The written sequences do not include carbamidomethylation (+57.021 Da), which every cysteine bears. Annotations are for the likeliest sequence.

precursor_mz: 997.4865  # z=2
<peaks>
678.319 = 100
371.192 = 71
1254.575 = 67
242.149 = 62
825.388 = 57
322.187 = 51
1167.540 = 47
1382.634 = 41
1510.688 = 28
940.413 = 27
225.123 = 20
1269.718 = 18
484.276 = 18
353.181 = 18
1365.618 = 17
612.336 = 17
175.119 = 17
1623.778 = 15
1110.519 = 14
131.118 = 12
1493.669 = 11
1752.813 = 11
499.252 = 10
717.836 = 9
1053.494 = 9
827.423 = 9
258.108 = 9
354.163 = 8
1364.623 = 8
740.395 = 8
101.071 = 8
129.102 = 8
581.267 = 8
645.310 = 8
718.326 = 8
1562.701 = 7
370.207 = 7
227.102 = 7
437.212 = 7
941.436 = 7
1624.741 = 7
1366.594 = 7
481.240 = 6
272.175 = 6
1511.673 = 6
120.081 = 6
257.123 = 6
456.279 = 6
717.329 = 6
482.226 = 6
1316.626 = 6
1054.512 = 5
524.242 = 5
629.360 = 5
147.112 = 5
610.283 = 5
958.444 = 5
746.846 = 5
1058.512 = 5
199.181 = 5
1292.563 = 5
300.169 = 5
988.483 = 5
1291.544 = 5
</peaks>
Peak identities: 101.071 = immonium Q, 120.081 = immonium F, 175.119 = y1, 225.123 = b2-NH3, 242.149 = b2, 257.123 = int QQ, 258.108 = int QE, 322.187 = y2, 353.181 = b3-H2O, 354.163 = b3-NH3, 370.207 = int LQQ, 371.192 = b3, 437.212 = y3, 456.279 = a4, 484.276 = b4, 499.252 = int QELQ, 524.242 = y4, 581.267 = y5, 612.336 = b5, 678.319 = y6, 740.395 = b6, 746.846 = y14-H2O^2, 825.388 = y7, 827.423 = b7, 940.413 = y8, 988.483 = precursor-H2O^2, 1053.494 = y9, 1110.519 = y10, 1167.540 = y11, 1254.575 = y12, 1364.623 = y13-H2O, 1382.634 = y13, 1493.669 = y14-NH3, 1510.688 = y14, 1623.778 = y15, 1752.813 = y16
Assignment: LQELQQSGGLDFPGSDFR
Posterior probability: 0.99
Formula: C87H132N24O30
Calculated monoisotopic mass: 1992.9541 Da
Precursor error: +2.2 ppm
Matched intensity: 80%
Bond coverage: 16 of 17
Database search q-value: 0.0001

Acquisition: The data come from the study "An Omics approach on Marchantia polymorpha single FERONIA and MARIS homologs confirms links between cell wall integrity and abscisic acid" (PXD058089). Species: Marchantia polymorpha. The peptides come from proteins digested with trypsin. The spectra come from Q Exactive Plus, and fragmentation was by HCD.